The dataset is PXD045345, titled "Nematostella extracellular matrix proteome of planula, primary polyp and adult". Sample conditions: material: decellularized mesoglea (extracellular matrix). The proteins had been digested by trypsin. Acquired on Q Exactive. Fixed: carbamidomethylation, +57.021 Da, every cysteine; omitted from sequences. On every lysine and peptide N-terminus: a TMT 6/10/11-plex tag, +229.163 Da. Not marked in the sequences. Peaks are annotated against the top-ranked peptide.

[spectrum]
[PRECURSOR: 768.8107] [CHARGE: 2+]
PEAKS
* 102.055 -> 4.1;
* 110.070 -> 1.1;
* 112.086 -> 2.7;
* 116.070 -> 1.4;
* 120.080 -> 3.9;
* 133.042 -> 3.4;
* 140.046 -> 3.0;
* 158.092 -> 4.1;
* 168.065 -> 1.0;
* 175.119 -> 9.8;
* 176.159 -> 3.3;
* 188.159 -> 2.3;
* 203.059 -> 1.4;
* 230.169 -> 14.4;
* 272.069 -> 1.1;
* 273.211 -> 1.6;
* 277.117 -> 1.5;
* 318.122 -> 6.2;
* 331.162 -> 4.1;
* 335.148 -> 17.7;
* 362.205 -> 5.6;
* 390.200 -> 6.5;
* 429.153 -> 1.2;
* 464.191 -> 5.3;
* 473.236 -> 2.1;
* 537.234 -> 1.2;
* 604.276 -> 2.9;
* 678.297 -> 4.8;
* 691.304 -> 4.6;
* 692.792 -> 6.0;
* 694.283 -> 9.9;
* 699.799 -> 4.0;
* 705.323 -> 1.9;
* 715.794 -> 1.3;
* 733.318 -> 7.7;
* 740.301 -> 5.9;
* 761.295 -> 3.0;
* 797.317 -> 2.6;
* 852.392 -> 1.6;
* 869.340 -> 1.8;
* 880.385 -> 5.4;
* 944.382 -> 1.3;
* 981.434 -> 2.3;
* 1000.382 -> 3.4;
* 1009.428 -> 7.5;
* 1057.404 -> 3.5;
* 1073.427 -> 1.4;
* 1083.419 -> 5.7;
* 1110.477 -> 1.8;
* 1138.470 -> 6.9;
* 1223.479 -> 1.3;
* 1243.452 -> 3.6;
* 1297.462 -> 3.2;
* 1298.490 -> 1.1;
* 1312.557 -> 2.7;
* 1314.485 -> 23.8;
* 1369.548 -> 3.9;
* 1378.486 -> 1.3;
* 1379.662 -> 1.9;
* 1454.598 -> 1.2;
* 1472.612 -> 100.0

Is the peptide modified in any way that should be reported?
Yes. Modification list: oxidation on M2.

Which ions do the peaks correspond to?
175.119: y1 +R; 335.148: y2 +C; 464.191: y3 +E; 740.301: y5 +FE; 869.340: y6 +E; 1000.382: y7 +M; 390.200: b1 +C; 537.234: b2 +M[Oxidation]; 797.317: b4 +ME; 944.382: b5 +F; 1073.427: b6 +E; 158.092: y1-NH3; 318.122: y2-NH3; 1083.419: y8-CH4SO; 473.236: b2-CH4SO; 604.276: b3-CH4SO; 733.318: b4-CH4SO; 880.385: b5-CH4SO; 1009.428: b6-CH4SO; 1138.470: b7-CH4SO; 362.205: a1; 102.055: immonium E; 112.086: immonium R-NH3; 120.080: immonium F; 133.042: immonium C(cam); 230.169: whole tag

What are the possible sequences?
CM[Oxidation]MEFEECR
Posterior probability: 99%

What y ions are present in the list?
y1, y2, y3, y5, y6 and y7.

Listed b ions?
b1, b2, b4, b5 and b6.

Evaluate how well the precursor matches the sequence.
The deviation from the calculated m/z of 768.8113 is -0.7 ppm.

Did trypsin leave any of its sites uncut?
Missed cleavages: none.